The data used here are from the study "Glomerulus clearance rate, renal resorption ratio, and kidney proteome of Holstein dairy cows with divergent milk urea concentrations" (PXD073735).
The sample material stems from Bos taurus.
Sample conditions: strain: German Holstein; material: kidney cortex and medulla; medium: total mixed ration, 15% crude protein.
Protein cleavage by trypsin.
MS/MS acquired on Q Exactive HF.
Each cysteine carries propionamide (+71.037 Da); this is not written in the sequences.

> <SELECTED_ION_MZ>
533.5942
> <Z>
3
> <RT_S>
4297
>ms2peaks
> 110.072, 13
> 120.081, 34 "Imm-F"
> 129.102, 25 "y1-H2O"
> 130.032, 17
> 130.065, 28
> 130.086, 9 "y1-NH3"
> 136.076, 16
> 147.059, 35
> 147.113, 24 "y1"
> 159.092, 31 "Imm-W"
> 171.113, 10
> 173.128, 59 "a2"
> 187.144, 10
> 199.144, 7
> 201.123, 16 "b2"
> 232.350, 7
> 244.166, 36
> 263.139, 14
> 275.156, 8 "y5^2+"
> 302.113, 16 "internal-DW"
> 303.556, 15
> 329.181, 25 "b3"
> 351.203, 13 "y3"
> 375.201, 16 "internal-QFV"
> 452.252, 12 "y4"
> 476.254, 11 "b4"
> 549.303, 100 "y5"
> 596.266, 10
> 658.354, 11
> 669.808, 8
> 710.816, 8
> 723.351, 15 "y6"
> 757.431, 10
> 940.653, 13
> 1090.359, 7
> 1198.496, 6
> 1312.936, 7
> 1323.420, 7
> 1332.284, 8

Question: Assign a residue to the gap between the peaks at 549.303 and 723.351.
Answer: That is a gap of 174.048, so it matches cysteine (C) with propionamide (residue mass 174.046).

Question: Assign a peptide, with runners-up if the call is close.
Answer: SIQFVDWCPTGFK
Certainty: 0.99

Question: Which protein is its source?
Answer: Tubulin alpha-1B chain (P81947), residues 340 to 352 (shared; other genes: 3).

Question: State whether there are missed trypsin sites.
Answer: Count: 0.

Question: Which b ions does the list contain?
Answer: b2, b3 and b4.